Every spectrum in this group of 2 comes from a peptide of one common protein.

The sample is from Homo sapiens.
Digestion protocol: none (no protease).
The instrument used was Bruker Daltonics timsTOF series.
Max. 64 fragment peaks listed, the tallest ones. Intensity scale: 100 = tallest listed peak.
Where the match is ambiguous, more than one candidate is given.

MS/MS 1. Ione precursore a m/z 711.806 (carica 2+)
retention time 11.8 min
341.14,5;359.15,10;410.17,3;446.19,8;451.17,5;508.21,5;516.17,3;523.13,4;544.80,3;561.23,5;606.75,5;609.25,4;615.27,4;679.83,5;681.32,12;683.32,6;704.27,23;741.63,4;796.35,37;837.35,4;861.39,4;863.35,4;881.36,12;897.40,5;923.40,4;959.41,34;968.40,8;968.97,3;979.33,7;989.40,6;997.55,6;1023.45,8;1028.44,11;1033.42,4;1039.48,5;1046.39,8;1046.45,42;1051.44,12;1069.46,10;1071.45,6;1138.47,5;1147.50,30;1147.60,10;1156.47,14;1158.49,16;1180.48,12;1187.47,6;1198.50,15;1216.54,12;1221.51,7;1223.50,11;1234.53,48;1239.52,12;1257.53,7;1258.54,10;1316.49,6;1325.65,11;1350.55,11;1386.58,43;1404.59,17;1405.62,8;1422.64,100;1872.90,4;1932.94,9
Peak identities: 359.15 b4-H2O, 446.19 b5-H2O, 451.17 y4-H2O, 508.21 y5-H2O, 609.25 b6-H2O, 796.35 y7, 897.40 b8, 959.41 y8, 1028.44 y9-H2O, 1046.45 y9, 1051.44 b10-H2O, 1069.46 b10, 1138.47 b11-H2O, 1147.50 y10, 1156.47 b11, 1216.54 y11-H2O, 1234.53 y11, 1239.52 b12-H2O, 1257.53 b12, 1258.54 b12 isotope
Sequence: TSSTSYNRGDSTF
Est. probability: 99%
Close rivals: -

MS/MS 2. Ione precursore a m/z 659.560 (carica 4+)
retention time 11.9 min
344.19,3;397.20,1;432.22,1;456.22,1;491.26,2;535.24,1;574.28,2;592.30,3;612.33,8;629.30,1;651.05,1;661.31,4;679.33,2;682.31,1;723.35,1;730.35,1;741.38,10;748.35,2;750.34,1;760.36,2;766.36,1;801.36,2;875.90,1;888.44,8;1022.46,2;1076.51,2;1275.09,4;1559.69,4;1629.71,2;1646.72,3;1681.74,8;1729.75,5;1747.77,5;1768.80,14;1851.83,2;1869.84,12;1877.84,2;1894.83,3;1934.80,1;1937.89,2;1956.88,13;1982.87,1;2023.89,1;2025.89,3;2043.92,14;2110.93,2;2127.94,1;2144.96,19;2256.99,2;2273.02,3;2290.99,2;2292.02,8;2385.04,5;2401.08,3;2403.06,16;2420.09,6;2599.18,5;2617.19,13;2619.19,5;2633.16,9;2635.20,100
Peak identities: 344.19 b3, 397.20 y3, 491.26 b4, 574.28 b5-H2O, 592.30 b5, 612.33 y5, 679.33 b6, 741.38 y6, 748.35 b7-H2O, 766.36 b7, 875.90 y15-H2O^2, 888.44 y7, 1022.46 y18^2, 1076.51 y9, 1559.69 b14, 1629.71 b15-NH3, 1646.72 b15, 1681.74 y14, 1729.75 b16-H2O, 1747.77 b16, 1768.80 y15, 1851.83 y16-H2O, 1869.84 y16, 1877.84 b17-NH3, 1894.83 b17, 1956.88 y17, 2023.89 b18, 2025.89 y18-H2O, 2043.92 y18, 2110.93 b19, 2127.94 y19-NH3, 2144.96 y19, 2292.02 y20, 2403.06 y21-NH3, 2420.09 y21, 2635.20 precursor
Sequence: SKQFTSSTSYNRGDSTFESKSYK
Est. probability: 99%
Close rivals: -

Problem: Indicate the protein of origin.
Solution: Fibrinogen alpha chain (FGA, P02671).

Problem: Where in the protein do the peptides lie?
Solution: SKQFTSSTSYNRGDSTFESKSYK (580-602), TSSTSYNRGDSTF (584-596).

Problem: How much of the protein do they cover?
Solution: 3% coverage, from 23 of 866 residues.